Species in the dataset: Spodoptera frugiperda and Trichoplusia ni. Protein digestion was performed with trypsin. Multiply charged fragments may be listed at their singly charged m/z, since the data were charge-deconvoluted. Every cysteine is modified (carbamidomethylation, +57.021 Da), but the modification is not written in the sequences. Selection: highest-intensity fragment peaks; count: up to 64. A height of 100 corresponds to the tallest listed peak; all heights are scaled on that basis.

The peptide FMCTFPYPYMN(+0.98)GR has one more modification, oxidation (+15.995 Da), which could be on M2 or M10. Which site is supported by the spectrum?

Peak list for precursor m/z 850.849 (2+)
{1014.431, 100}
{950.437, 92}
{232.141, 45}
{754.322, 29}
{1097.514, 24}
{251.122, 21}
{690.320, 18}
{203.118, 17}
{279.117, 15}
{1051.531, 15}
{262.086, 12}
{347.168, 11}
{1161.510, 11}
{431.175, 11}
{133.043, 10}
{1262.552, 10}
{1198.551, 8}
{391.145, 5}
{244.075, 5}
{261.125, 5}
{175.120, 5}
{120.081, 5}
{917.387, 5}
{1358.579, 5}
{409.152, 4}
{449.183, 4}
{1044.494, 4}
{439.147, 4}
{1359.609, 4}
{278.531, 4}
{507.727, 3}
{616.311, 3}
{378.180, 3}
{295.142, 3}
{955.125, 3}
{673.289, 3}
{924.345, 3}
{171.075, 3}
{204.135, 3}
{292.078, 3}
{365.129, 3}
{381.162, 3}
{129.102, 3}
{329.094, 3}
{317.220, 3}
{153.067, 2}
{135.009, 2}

The ions b2 at 279.117, y6 at 754.322 and y8 at 1014.431 fit M10 and not M2. FMCTFPYPYM(+15.99)N(+0.98)GR, with M10 as the site.

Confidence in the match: 95%
Interpreted peaks:
175.120 → y1
232.141 → y2
347.168 → y3
754.322 → y6
917.387 → y7
1014.431 → y8
507.727 → y8++
1161.510 → y9
1262.552 → y10
279.117 → b2
439.147 → b3
690.320 → y6-CH4SO
950.437 → y8-CH4SO
1097.514 → y9-CH4SO
1198.551 → y10-CH4SO
1358.579 → y11-CH4SO
251.122 → a2
244.075 → int(CT-H2O)
261.125 → int(PY)
262.086 → int(CT)
292.078 → int(MC)
391.145 → int(CTF-H2O)
409.152 → int(CTF)
120.081 → imm(F)
133.043 → imm(C(cam))